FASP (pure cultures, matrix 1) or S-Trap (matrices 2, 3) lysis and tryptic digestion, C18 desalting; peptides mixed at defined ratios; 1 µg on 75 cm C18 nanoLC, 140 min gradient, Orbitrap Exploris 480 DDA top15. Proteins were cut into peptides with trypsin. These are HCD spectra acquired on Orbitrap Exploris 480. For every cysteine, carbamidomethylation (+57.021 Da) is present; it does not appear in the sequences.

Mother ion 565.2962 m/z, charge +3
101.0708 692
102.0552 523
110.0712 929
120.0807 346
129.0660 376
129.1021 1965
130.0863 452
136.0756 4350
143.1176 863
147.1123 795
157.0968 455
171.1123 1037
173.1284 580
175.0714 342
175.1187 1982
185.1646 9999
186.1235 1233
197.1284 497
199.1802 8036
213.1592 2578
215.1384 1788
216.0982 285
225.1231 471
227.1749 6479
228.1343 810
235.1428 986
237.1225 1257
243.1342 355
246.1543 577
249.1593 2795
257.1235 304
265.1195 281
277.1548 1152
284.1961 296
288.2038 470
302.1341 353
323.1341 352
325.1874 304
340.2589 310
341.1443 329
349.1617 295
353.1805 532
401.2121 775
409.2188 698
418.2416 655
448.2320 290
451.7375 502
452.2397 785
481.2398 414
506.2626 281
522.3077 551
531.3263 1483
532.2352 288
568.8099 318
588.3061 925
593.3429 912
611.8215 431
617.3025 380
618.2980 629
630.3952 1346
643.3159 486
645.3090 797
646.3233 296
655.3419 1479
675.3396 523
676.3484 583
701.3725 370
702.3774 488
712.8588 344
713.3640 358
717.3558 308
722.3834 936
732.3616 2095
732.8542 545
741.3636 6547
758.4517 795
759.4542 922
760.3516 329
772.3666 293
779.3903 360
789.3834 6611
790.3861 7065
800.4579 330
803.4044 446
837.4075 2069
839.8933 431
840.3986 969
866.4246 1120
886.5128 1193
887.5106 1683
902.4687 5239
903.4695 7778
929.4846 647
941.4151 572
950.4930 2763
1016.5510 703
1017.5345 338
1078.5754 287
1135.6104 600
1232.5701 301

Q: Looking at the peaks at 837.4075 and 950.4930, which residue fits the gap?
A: Gap: 113.0855 | Match: leucine or isoleucine (L/I) | Residue mass: 113.0841

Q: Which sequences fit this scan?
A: LVGDSSGKLDEALYAR
Match probability: 0.99

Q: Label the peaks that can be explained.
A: a(2)+ at 185.1646, y(14)++ at 741.3636, immonium Y at 136.0756, y(8)+ at 950.4930, b(2)+ at 213.1592, y(14)-H2O++ at 732.3616, y(7)+ at 837.4075, y(1)+ at 175.1187, y(12)++ at 655.3419, y(6)+ at 722.3834, y(5)+ at 593.3429, y(3)+ at 409.2188, y(10)+ at 1135.6104, y(2)+ at 246.1543, y(4)+ at 522.3077, y(14)-NH3++ at 732.8542, y(6)-NH3++ at 353.1805, immonium E at 102.0552, y(11)++ at 611.8215, y(13)++ 13C at 713.3640, y(13)++ at 712.8588, y(9)+ at 1078.5754

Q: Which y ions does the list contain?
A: y1, y2, y3, y4, y5, y6, y7, y8, y9, y10, y11, y12, y13 and y14.

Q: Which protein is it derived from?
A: Thiamine pyrimidine synthase (RL3723, Q1MCW8, Rhizobium johnstonii), residues 279 to 294 (shared; other genes: 8).

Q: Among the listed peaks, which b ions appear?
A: b2.

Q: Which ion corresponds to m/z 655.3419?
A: That peak, m/z 655.3419, is y(12)++: the last 12 residues (SSGKLDEALYAR), charge 2+.